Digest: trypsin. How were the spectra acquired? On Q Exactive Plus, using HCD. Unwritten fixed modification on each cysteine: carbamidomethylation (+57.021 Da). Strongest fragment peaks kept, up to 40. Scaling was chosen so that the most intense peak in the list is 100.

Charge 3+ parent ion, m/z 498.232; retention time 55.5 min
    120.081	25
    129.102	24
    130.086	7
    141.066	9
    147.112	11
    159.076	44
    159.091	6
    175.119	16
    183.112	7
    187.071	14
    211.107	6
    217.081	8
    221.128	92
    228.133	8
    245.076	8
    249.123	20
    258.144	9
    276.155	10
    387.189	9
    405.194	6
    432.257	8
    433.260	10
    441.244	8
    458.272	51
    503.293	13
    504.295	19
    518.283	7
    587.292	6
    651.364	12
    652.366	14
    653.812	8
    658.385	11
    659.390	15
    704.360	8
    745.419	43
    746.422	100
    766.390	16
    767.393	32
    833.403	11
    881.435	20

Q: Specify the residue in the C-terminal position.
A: That is lysine (K).

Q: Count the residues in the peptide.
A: A total of 12 residues.

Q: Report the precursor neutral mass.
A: 1491.674 Da, the result of (m/z minus 1.00728) times 3.

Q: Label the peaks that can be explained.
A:
y1 +K 147.112
y2 +E 276.155
y3 +E 405.194
y4 +I 518.283
y5 +W 704.360
y6 +E 833.403
y10 2+ 653.812
b2 +DA 187.071
y1-H2O 129.102
y1-NH3 130.086
y2-H2O 258.144
y3-H2O 387.189
y9-H2O 2+ 587.292
a2 159.076
Imm-W 159.091

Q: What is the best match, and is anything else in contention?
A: DADETKEWIEEK, probability 99%

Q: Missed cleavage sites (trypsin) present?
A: The number of missed sites is 1: after K6.